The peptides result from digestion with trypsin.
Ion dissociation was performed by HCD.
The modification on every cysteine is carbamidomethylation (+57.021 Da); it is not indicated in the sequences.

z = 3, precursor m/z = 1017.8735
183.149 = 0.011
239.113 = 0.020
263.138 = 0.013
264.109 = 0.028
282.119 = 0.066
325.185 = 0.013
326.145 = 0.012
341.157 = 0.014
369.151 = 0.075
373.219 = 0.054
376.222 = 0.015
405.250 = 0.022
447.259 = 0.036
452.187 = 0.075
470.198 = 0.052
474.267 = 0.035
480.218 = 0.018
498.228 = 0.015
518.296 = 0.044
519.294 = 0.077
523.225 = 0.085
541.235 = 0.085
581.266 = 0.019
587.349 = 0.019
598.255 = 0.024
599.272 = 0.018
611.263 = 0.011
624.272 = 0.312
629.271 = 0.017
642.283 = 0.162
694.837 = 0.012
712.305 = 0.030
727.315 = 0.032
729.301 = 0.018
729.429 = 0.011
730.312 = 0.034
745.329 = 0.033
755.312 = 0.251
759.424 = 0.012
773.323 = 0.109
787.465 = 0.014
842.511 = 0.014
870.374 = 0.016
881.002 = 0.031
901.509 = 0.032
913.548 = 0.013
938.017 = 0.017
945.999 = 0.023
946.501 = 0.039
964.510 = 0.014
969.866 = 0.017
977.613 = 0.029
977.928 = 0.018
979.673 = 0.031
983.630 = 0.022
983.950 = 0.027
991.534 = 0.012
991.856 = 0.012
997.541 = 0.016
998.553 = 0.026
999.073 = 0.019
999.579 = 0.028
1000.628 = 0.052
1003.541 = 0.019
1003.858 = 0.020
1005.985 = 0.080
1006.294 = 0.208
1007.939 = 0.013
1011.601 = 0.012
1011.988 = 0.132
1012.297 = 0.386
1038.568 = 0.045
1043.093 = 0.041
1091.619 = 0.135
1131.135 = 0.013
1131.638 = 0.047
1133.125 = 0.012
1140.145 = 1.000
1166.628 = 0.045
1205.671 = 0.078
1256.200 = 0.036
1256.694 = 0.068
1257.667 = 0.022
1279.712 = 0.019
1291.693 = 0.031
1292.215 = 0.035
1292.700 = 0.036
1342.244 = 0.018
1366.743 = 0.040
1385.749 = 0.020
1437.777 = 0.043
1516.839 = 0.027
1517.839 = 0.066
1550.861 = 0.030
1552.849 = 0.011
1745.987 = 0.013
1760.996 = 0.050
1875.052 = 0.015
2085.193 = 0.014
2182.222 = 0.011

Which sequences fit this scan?
* [Carbamyl]-THSTATMPPPINPILASLQHNSILTPTR	99%

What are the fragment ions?
264.109 b2-H2O, 282.119 b2, 325.185 internal-PIN, 326.145 internal-HST, 341.157 a3, 369.151 b3, 373.219 y3, 405.250 internal-PPPI, 452.187 b4-H2O, 470.198 b4, 474.267 y4, 519.294 internal-PPPIN, 523.225 b5-H2O, 541.235 b5, 587.349 y5, 624.272 b6-H2O, 642.283 b6, 694.837 b13 2+, 745.329 a7, 755.312 b7-H2O, 773.323 b7, 787.465 y7, 870.374 b8, 881.002 y16 2+, 901.509 y8, 938.017 y17 2+, 1038.568 y9, 1043.093 y19 2+, 1091.619 y20 2+, 1131.135 y21-H2O 2+, 1131.638 y21-NH3 2+, 1140.145 y21 2+, 1166.628 y10, 1205.671 y22 2+, 1279.712 y11, 1366.743 y12, 1385.749 y26 2+, 1437.777 y13, 1550.861 y14, 1760.996 y16, 1875.052 y17, 2085.193 y19, 2182.222 y20

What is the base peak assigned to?
Identity of m/z 1140.145: y21 2+ - the last 21 residues (PPPINPILASLQHNSILTPTR), charge 2+.

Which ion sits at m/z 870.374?
m/z 870.374 is identified as b8, representing the first 8 residues (THSTATMP), charge 1+.